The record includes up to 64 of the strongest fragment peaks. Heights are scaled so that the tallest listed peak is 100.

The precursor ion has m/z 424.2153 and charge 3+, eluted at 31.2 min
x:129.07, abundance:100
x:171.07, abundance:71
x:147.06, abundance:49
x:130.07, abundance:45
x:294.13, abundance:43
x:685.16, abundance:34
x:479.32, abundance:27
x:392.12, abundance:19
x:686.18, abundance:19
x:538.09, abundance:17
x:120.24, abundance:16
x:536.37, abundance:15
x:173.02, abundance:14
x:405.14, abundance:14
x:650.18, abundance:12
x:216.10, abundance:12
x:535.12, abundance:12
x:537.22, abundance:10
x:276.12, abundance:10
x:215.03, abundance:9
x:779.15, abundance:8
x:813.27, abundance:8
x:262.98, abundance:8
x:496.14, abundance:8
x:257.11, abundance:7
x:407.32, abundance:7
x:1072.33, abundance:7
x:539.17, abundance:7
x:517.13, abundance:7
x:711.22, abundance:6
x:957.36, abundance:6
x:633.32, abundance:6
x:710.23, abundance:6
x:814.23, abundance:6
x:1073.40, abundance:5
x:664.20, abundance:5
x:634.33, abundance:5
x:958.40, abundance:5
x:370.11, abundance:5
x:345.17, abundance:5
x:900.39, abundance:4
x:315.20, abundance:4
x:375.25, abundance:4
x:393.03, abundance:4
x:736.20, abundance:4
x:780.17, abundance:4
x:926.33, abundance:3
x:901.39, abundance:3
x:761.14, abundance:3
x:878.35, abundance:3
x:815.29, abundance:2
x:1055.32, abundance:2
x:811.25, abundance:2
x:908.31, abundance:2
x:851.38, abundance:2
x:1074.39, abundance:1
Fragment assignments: 147.06 is y1; 294.13 is y2; 538.09 is y4; 685.16 is y5; 813.27 is y6; 407.32 is y6(2+); 900.39 is y7; 957.36 is y8; 479.32 is y8(2+); 1072.33 is y9; 129.07 is y1-H2O; 276.12 is y2-H2O; 405.14 is y3-H2O; 171.07 is a2; 539.17 is y4 iso1; 686.18 is y5 iso1; 901.39 is y7 iso1; 958.40 is y8 iso1; 1073.40 is y9 iso1
Rank 1: VVDGSKFDEFK, probability 99%
Formula: C58H87N13O19
Calculated monoisotopic mass: 1269.6241 Da
Precursor error: -0.0 ppm
Order not fixed by the main ion series: D8-E9

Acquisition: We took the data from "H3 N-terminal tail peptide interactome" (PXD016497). Sample species: Xenopus laevis. Experimental condition: material: egg extract; extract: biotinylated H3.3 N-terminal tail peptide pull-down, streptavidin beads. Digestion: trypsin. Data were collected with HCD fragmentation on Orbitrap Fusion. Fragment masses are of low resolution, good to about 0.5 m/z.